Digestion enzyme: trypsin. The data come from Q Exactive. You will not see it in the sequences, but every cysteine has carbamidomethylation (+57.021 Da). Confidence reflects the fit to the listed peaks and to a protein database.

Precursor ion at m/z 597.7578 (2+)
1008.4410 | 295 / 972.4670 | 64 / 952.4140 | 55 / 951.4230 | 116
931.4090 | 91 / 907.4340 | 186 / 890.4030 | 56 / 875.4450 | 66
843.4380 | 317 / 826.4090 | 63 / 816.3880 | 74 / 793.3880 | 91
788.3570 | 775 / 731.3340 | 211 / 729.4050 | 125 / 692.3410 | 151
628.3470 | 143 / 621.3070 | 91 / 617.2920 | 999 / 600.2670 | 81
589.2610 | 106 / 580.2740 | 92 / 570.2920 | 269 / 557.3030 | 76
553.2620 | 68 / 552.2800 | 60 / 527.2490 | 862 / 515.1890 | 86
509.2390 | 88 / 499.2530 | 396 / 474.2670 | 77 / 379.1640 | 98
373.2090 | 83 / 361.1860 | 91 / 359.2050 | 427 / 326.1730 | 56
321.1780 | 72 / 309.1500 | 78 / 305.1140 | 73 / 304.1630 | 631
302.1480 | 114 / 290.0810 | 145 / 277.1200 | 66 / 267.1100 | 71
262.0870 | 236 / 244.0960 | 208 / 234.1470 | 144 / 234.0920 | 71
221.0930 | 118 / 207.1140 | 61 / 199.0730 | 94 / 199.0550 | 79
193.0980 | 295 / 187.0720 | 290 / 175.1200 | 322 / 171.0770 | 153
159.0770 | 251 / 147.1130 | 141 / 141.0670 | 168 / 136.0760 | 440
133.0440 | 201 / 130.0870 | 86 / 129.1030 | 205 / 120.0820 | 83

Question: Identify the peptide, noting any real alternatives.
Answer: GEGYGNPTDER
Conf.: 0.99

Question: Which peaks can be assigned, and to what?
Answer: immonium Y (136.0760), a2 (159.0770), y1 (175.1200), b2 (187.0720), b3 (244.0960), y2 (304.1630), y5^2 (309.1500), y5-NH3 (600.2670), y5 (617.2920), y6 (731.3340), y7 (788.3570), y8 (951.4230), y9 (1008.4410)

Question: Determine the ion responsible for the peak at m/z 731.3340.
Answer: The ion at m/z 731.3340 is y6, corresponding to the last 6 residues (NPTDER), charge 1+.